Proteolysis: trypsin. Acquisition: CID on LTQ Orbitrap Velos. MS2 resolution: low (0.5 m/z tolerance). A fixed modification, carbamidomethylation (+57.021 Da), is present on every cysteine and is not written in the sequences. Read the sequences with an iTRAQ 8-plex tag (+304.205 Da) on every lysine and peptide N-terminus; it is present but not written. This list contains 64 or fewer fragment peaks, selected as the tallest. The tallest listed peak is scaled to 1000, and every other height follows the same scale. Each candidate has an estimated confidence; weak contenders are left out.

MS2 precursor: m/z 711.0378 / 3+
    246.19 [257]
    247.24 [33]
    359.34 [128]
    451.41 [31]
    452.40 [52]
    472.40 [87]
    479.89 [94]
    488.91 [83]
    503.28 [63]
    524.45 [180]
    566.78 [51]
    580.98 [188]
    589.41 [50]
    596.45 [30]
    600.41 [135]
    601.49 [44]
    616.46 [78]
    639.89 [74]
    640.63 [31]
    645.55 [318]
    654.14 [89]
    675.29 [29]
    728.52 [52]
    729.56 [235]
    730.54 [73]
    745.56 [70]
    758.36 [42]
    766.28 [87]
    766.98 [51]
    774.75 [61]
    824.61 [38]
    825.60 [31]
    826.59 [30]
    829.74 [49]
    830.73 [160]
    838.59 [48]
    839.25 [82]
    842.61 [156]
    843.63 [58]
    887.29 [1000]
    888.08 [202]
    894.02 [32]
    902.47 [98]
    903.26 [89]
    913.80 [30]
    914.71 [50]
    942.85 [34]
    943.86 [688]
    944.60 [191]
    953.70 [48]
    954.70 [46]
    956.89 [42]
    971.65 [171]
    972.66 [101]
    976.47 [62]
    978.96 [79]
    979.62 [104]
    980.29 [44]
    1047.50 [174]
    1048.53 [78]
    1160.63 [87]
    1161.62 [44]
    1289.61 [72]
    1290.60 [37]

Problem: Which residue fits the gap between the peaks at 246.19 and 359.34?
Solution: Taking the difference yields 113.15, in agreement with leucine or isoleucine (L/I), residue mass 113.08.

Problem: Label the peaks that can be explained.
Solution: y2 at 246.19 | y3 at 359.34 | y4 at 472.40 | y5 at 600.41 | y6 at 729.56 | y7 at 842.61 | y8 at 971.65 | b1 at 452.40 | b3 at 728.52 | b5 at 976.47 | b5(2+) at 488.91 | b6 at 1047.50 | b6(2+) at 524.45 | b7 at 1160.63 | b7(2+) at 580.98 | b8 at 1289.61 | b8(2+) at 645.55 | b11(2+) at 830.73 | b12(2+) at 887.29 | b13(2+) at 943.86 | y7-H2O at 824.61 | y5+i at 601.49 | y6+i at 730.54 | y7+i at 843.63 | y8+i at 972.66 | b6+i at 1048.53 | b7+i at 1161.62 | b8+i at 1290.60

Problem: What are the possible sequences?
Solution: M[Oxidation]FETM[Oxidation]AIEIEQLLAR
Probability: 0.99

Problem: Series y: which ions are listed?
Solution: y2, y3, y4, y5, y6, y7 and y8.

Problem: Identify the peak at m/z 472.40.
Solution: The peak at m/z 472.40 is y4: the last 4 residues (LLAR), charge 1+.

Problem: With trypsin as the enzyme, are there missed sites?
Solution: None.